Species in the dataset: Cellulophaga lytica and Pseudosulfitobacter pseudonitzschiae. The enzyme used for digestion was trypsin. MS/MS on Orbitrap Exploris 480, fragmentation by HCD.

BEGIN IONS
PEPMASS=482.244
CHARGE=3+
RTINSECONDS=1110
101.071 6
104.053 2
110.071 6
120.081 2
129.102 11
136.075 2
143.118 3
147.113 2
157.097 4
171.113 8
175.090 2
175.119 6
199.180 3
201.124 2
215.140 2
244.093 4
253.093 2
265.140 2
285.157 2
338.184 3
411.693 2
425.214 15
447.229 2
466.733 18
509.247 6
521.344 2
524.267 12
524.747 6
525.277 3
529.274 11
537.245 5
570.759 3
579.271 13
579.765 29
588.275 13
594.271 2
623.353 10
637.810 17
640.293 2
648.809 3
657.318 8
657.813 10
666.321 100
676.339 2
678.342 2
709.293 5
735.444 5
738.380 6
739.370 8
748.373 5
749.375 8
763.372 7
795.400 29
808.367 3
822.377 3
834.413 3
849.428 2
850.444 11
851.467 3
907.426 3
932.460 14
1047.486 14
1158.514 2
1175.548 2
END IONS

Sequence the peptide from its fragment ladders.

The precursor at m/z 482.244, charge 3+, has a neutral mass of 1443.710 Da.

The y ions, taken from the C-terminus, build up from water plus a proton (19.018):
y1 175.119: +156.101 = R
y2 338.184: +163.065 = Y
y3 425.214: +87.030 = S
y5 623.353: +198.139 = a mass that would fit V + V
y6 738.380: +115.027 = D
y7 795.400: +57.020 = G
y8 932.460: +137.060 = H
y9 1047.486: +115.026 = D
y10 1175.548: +128.062 = Q
What is left from the last y ion to MH+: 269.17 = a mass that would fit L/I + R

Reading from the N-terminal end, the b series starts at a proton (1.007):
b2 171.113: +170.106 = a mass that would fit A + V, or G + L/I
b ion 822.377: +651.264 = unidentified residues

Joining the ladders at b 171.113 and y 1175.548: 99.06 = V

Combined: (170.106 Da)VQDHGD(198.139 Da)SYR. These steps give only the mass of each gap.

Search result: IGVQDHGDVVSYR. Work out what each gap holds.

170.106 = IG (calculated 170.106)
198.139 = VV (calculated 198.137)
Its calculated mass is 1443.711 Da, and the precursor gives 1443.710.

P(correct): 0.99
Fragment matches: imm(Q) 101.071, imm(H) 110.071, int(GV-CO) 129.102, imm(Y) 136.075, a2+ 143.118, int(GV) 157.097, b2+ 171.113, y1+ 175.119, int(QD) 244.093, int(DH) 253.093, int(GVQ) 285.157, y2+ 338.184, b8++ 411.693, y3+ 425.214, y8++ 466.733, y10-H2O++ 579.271, y10-NH3++ 579.765, y10++ 588.275, y5+ 623.353, y11++ 637.810, y12-H2O++ 657.318, y12-NH3++ 657.813, y12++ 666.321, y6+ 738.380, y7+ 795.400, b8+ 822.377, y8+ 932.460, y9+ 1047.486, y10-NH3+ 1158.514, y10+ 1175.548